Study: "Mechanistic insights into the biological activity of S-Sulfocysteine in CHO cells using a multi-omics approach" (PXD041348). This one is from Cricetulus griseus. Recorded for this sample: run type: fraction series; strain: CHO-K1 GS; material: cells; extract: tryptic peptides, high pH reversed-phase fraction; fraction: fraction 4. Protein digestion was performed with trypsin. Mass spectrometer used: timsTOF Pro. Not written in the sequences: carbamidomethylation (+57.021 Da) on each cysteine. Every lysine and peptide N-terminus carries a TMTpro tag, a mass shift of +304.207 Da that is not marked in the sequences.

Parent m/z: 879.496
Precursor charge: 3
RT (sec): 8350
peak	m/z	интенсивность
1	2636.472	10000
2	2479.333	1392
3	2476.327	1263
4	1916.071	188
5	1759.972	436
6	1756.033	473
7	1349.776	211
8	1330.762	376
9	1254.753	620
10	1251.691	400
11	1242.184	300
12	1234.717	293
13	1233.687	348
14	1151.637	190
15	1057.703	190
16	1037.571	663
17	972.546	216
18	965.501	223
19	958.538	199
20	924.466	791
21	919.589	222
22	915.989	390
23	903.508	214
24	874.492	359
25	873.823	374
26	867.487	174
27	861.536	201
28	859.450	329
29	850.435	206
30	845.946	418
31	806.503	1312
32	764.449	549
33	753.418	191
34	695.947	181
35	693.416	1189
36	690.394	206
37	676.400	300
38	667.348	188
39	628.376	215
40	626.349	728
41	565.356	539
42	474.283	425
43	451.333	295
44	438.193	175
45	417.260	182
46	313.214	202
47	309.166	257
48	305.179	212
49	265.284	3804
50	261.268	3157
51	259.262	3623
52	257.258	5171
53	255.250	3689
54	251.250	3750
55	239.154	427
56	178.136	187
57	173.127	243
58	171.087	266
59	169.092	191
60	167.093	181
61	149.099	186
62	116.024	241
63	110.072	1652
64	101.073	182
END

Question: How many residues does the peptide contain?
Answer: It contains 18 residues.

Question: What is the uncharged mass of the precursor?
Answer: Take the m/z, subtract 1.00728, multiply what remains by 3, and you get 2635.466 Da.

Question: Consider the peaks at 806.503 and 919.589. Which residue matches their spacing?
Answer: Observed difference: 113.086. Matching residue: leucine or isoleucine (L/I). Residue mass: 113.084.

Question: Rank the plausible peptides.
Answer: TSLSACIITMPTHLIQNK, probability 0.99

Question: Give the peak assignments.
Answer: {"110.07": "immonium H", "565.36": "y2", "676.40": "y3-NH3", "693.42": "b4", "764.45": "b5", "806.50": "y4", "850.44": "b13-H2O 2+", "859.45": "b13 2+", "873.82": "p-NH3 3+", "915.99": "b14 2+", "919.59": "y5", "924.47": "b6", "972.55": "b15 2+", "1037.57": "b7", "1233.69": "b9-H2O", "1251.69": "b9", "1254.75": "y8", "2636.47": "p"}

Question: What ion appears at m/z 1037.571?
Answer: It is b7 at m/z 1037.571: the first 7 residues (TSLSACI), charge 1+.

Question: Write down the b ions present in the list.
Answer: b4, b5, b6, b7, b9, b13, b14 and b15.

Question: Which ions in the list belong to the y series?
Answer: y2, y4, y5 and y8.